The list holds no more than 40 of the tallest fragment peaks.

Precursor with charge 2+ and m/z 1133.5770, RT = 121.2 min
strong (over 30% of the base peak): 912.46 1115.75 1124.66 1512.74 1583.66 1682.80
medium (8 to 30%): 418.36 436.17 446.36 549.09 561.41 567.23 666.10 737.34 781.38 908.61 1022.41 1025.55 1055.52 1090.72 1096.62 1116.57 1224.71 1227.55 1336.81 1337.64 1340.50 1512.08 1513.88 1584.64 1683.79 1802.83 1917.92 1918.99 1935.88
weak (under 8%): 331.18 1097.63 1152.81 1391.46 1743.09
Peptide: QPGSTIVAGDIMAIMTLDDPSK[Label:13C(6)] (90%)
Mods: a heavy SILAC label on K22
Elemental formula: C90[13C]6H162N24O34S2
Theoretical neutral mass: 2265.1328 Da
Error: +2.9 ppm
Taxon: Saccharomyces cerevisiae
Measured neutral mass: 2265.139 Da
Marked peaks:
y7: 781.38
y8: 912.46
y9: 1025.55
y10: 1096.62
y11: 1227.55
y12: 1340.50
y14: 1512.74
y15: 1583.66
y16: 1682.80
b8-NH3: 737.34
b11-NH3: 1022.41
b13-NH3: 1224.71
b14-H2O: 1336.81
b14-NH3: 1337.64
y5 or b6-NH3: 567.23
prec-H2O 2+: 1124.66
y10 M+1: 1097.63
y14 M+1: 1513.88
y15 M+1: 1584.64
y16 M+1: 1683.79

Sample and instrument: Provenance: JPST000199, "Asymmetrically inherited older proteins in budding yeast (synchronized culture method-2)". Organism(s): Saccharomyces cerevisiae. The study seeks yeast proteins whose older copies are preferentially retained by mother cells at division, which may contribute to replicative aging. Virgin G1 cells were grown through one synchronized cycle while newly synthesized proteins were labelled with stable-isotope amino acids; mother and daughter cells were then separated and their proteomes analysed in three datasets, each fractionated. Recorded for this sample: run type: fraction series; material: daughter cells; time: one synchronized cell cycle from virgin G1 cells; fraction: 2. The proteins underwent trypsin digestion. Spectrometer: LTQ Orbitrap. The fragment scans are low resolution (about ±0.5 m/z).